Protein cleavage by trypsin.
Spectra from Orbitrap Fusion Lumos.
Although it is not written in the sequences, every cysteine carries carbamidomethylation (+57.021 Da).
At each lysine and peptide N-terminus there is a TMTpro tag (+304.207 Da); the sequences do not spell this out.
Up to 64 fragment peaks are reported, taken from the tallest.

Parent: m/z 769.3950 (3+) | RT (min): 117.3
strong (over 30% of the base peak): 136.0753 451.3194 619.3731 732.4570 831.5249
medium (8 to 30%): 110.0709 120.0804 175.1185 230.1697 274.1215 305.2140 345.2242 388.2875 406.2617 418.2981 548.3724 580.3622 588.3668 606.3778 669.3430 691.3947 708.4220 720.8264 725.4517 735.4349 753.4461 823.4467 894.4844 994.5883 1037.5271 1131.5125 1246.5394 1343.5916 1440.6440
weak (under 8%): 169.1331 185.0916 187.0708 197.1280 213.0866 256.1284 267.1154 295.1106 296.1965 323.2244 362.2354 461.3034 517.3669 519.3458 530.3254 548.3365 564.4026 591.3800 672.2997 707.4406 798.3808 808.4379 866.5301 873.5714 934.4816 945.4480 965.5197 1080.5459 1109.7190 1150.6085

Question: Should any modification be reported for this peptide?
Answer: Negative.

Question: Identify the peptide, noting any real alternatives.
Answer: TISFIPPDGEFELMSYR 0.99

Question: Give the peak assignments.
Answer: 175.1185 y1 | 669.3430 y5 | 798.3808 y6 | 945.4480 y7 | 1131.5125 y9 | 1246.5394 y10 | 1343.5916 y11 | 672.2997 y11++ | 1440.6440 y12 | 720.8264 y12++ | 406.2617 b1 | 519.3458 b2 | 606.3778 b3 | 753.4461 b4 | 866.5301 b5 | 588.3668 b3-H2O | 735.4349 b4-H2O | 725.4517 a4 | 120.0804 Imm-F | 136.0753 Imm-Y | 305.2140 cleaved tag
Another precursor seems to contribute: GVSAIVYMVDAADQEK (3+), giving 451.3194 y1 | 461.3034 b2 | 548.3365 b3 | 580.3622 y2 | 619.3731 b4 | 708.4220 y3 | 732.4570 b5 | 823.4467 y4 | 831.5249 b6 | 894.4844 y5 | 965.5197 y6 | 994.5883 b7 | 1080.5459 y7